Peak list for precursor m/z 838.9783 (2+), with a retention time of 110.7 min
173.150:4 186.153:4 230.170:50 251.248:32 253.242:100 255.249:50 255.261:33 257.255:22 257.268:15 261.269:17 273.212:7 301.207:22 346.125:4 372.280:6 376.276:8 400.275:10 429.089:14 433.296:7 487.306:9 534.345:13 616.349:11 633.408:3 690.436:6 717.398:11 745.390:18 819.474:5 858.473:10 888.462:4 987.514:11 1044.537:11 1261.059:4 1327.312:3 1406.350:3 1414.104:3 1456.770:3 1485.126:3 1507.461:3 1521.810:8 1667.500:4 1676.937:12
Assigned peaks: y1 +K[+229.1629] = 376.276; y2 +G = 433.296; y3 +T = 534.345; y4 +V = 633.408; y5 +G = 690.436; y6 +E = 819.474; b1 +[+229.1629]-A = 301.207; b2 +V = 400.275; b3 +S = 487.306; b4 +E = 616.349; b5 +E = 745.390; b6 +L = 858.473; b7 +E = 987.514; b8 +G = 1044.537; a1 = 273.212; a2 = 372.280; a5 = 717.398; precursor = 1676.937; internal SEE = 346.125; cleaved tag = 230.170
Sequences that fit:
- [+229.1629]-AVSEELEGVTGK[+229.1629] (99%)
PTMs: a TMT 6/10/11-plex tag on the N-terminus and a TMT 6/10/11-plex tag on K12 | Calculated monoisotopic mass: 1675.9398 Da | Mass error: +1.3 ppm | Bonds covered: 11 of 11 | Observed mass: 1675.942 Da | Order not shown by the fragments: none

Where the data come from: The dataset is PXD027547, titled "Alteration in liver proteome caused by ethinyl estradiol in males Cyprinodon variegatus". This sample is of Cyprinodon variegatus origin. The sample: run type: fraction series; material: liver; sex: male; TMT mix: 5 ethinyl estradiol 100 ng/L pools and 5 solvent control (DMSO) pools; time: 7 days exposure. Protein cleavage by trypsin. Acquisition was done on LTQ Orbitrap Elite.